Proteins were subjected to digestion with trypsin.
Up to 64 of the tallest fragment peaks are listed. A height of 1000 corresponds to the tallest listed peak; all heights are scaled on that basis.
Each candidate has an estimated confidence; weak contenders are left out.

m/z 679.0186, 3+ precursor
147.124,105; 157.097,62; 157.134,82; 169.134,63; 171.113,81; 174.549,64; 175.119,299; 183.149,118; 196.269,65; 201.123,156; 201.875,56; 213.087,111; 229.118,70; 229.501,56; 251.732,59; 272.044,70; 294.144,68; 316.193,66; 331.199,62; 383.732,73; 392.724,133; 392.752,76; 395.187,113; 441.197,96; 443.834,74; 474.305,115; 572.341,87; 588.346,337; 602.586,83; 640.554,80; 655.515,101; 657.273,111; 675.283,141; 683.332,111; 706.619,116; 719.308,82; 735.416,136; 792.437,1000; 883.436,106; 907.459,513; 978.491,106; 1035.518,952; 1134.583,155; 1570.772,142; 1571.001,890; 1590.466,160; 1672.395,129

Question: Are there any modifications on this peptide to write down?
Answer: Nope.

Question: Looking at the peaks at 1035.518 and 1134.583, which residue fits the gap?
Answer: The difference is 99.065, which corresponds to valine (V), residue mass 99.068.

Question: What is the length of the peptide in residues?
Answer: A total of 19 residues.

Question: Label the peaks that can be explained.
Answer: 157.097 is int(VG), 175.119 is y(1), 201.123 is int(TV), 213.087 is b(2)-H2O, 229.118 is int(VE), 441.197 is b(4)-H2O, 474.305 is y(4), 588.346 is y(5), 657.273 is b(6)-H2O, 675.283 is b(6), 735.416 is y(6), 792.437 is y(7), 883.436 is b(8)-H2O, 907.459 is y(8), 978.491 is y(9), 1035.518 is y(10), 1134.583 is y(11)

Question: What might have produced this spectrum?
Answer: ETVETDLLVGADGFNSLVR [almost certain]